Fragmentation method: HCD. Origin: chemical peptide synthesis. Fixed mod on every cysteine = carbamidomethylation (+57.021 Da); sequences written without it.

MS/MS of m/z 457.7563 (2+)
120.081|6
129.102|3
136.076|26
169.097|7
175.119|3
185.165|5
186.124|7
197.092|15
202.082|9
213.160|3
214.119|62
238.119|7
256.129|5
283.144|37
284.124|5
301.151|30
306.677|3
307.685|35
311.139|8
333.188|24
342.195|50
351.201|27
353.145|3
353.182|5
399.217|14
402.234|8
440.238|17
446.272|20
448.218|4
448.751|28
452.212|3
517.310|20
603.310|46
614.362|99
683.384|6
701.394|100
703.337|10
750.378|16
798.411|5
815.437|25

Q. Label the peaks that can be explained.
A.
175.119	y(1) +R
333.188	y(3) +GT
446.272	y(4) +L
517.310	y(5) +A
614.362	y(6) +P
307.685	y(6)²⁺
701.394	y(7) +S
351.201	y(7)²⁺
815.437	y(8) +N
214.119	b(2) +VN
301.151	b(3) +S
683.384	y(7)-H2O
342.195	y(7)-H2O²⁺
798.411	y(8)-NH3
399.217	y(8)-H2O²⁺
197.092	b(2)-NH3
283.144	b(3)-H2O
284.124	b(3)-NH3
452.212	b(5)-NH3
186.124	a(2)
448.751	precursor-H2O²⁺
169.097	internal PA
202.082	internal NS
238.119	internal SPA-H2O
256.129	internal SPA

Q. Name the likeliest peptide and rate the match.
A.
* VNSPALGTR (99%)

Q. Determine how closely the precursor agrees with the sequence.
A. The computed m/z is 457.7563; the error is therefore -0.1 ppm.

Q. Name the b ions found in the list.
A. b2 and b3.